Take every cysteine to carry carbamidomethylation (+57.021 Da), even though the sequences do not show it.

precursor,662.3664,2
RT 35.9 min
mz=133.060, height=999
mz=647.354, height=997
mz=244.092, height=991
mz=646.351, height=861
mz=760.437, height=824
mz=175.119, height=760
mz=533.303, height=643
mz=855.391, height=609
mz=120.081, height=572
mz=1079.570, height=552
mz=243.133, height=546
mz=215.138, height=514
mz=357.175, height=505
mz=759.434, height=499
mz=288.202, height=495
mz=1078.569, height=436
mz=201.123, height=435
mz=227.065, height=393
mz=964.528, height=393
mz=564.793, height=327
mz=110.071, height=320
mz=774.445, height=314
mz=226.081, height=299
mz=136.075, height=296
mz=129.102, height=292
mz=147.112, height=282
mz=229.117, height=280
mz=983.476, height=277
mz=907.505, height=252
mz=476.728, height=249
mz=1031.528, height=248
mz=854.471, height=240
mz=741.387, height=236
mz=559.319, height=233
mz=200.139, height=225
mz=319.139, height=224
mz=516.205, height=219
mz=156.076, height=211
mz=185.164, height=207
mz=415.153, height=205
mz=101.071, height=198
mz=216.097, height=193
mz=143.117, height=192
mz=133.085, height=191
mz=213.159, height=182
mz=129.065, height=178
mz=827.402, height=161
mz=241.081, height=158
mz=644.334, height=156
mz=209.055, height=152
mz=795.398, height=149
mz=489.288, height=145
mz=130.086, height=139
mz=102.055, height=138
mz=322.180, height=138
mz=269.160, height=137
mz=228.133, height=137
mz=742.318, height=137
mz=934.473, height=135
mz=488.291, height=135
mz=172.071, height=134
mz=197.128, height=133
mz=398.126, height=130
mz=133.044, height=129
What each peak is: b2+ 243.133, a2+ 215.138, b3+ 357.175, Imm-H 110.071, y8+ 854.471, y7+ 741.387, y1+ 156.076, Imm-Q 101.071, Imm-E 102.055, y2+ 269.160
First choice: IENIITQSGVIH
Match confidence: 80%

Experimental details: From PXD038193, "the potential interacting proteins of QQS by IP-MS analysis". Derived from Arabidopsis thaliana. Experimental condition: material: anthers; time: flower stage 12-15; genotype: QQS overexpression (35S:QQS-Flag); extract: anti-FLAG immunoprecipitation. The proteins were cleaved with trypsin. The instrument in this experiment was LTQ; ions were fragmented by HCD.